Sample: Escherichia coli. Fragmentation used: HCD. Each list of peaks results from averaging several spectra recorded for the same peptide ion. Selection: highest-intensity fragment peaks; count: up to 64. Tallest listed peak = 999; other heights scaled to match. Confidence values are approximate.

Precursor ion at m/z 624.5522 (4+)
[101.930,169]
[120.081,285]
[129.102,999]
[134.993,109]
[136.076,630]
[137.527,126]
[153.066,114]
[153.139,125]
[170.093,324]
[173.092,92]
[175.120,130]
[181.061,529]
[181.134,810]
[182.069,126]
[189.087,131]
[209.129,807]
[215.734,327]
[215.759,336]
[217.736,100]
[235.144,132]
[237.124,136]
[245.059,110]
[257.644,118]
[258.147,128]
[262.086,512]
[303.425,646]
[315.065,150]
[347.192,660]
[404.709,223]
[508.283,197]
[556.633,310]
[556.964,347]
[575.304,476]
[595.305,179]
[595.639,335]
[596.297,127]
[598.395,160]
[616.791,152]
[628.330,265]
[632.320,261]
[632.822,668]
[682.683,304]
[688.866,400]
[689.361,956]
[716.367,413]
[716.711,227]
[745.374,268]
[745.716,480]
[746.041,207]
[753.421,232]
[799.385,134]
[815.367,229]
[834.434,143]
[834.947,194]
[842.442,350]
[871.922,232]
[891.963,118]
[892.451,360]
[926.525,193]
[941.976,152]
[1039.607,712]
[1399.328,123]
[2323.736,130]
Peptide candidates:
  NM[+15.9949]STYVDYKIN[+0.9840]LLDDNRFTR	secure
PTMs: oxidation on M2 and deamidation on N11
Calculated mass: 2494.1798 Da
Matched intensity: 45%
Peaks accounted for:
120.08	immonium F
136.08	immonium Y
175.12	y1+
245.06	b2-NH3+
262.09	b2+
347.19	y5++
404.71	y6++
556.96	y13+++
575.30	y9++
595.31	y14+++
595.64	y14+++ M+1
628.33	y15+++
632.82	y10++
682.68	y16+++
689.36	y11++
716.37	y17+++
716.71	y17+++ M+1
745.37	y18+++
745.72	y18+++ M+1
746.04	y18+++ M+2
753.42	y12++
834.95	y13++
892.45	y14++
941.98	y15++